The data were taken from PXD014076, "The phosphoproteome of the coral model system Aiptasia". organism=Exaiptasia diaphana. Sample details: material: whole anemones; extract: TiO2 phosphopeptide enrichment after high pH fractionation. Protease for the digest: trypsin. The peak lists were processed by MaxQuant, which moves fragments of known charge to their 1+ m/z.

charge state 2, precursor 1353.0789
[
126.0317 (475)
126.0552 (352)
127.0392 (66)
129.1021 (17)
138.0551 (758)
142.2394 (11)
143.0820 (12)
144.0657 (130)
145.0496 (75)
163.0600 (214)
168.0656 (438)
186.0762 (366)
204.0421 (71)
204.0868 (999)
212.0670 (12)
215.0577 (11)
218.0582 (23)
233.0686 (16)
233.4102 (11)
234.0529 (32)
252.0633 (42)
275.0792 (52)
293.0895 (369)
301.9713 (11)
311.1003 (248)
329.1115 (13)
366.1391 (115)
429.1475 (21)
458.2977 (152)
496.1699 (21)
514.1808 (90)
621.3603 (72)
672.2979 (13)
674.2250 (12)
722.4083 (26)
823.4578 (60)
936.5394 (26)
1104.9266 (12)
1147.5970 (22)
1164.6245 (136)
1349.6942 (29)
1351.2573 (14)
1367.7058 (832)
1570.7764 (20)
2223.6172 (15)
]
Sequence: NN[Glycan:HexNAc2Hex7]ITTYPTIK
Posterior probability: 90%
Mass error: -1.4 ppm; Backbone bonds with an ion: 5 of 9; From protein: Thioredoxin domain-containing protein (A0A913YMQ9); Residues: 649-658; Species: Exaiptasia diaphana; Neutral mass: 2704.143 Da; Residues the ladder does not order: P7-K10
Assigned peaks: 204.0868 -> HexNAc oxonium | 1367.7058 -> Y1 | 138.0551 -> HexNAc fragment oxonium | 168.0656 -> HexNAc-2H2O oxonium | 186.0762 -> HexNAc-H2O oxonium | 458.2977 -> y4 | 1164.6245 -> Y0 | 144.0657 -> HexNAc fragment oxonium | 366.1391 -> HexHexNAc oxonium | 621.3603 -> y5 | 823.4578 -> y7 | 722.4083 -> y6 | 936.5394 -> y8 | 1570.7764 -> Y2 | 129.1021 -> y1-H2O | 212.0670 -> b2-NH3